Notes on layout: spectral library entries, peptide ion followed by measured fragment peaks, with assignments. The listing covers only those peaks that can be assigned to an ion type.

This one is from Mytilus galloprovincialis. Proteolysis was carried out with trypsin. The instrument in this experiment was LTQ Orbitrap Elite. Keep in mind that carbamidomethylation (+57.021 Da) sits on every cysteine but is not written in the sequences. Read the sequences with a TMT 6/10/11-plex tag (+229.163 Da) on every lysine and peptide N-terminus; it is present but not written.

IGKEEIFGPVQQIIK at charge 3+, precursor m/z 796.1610
mass: 101.071, rel: 98, annotation: Imm-Q
mass: 120.080, rel: 105, annotation: Imm-F
mass: 155.081, rel: 82, annotation: int(GP)
mass: 169.134, rel: 166, annotation: int(PV-28)
mass: 197.128, rel: 80, annotation: int(PV)
mass: 230.170, rel: 997, annotation: tag ion
mass: 257.124, rel: 99, annotation: int(QQ)
mass: 315.260, rel: 143, annotation: a(1)
mass: 325.187, rel: 77, annotation: int(PVQ)
mass: 343.254, rel: 271, annotation: b(1)
mass: 376.276, rel: 834, annotation: y(1)
mass: 489.359, rel: 999, annotation: y(2)
mass: 508.312, rel: 76, annotation: b(5)^2+
mass: 602.444, rel: 517, annotation: y(3)
mass: 713.472, rel: 135, annotation: y(4)-17
mass: 730.500, rel: 480, annotation: y(4)
mass: 841.530, rel: 363, annotation: y(5)-17
mass: 858.559, rel: 506, annotation: y(5)
mass: 886.574, rel: 123, annotation: b(4)
mass: 957.633, rel: 143, annotation: y(6)
mass: 987.616, rel: 160, annotation: a(5)
mass: 1015.618, rel: 526, annotation: b(5)
mass: 1054.678, rel: 114, annotation: y(7)
mass: 1100.713, rel: 170, annotation: a(6)
mass: 1111.699, rel: 288, annotation: y(8)
mass: 1128.703, rel: 303, annotation: b(6)
mass: 1247.772, rel: 235, annotation: a(7)
mass: 1258.763, rel: 127, annotation: y(9)
mass: 1275.776, rel: 172, annotation: b(7)
mass: 1332.791, rel: 455, annotation: b(8)
mass: 1500.903, rel: 77, annotation: y(11)
mass: 1528.906, rel: 165, annotation: b(10)
Confidence: 99%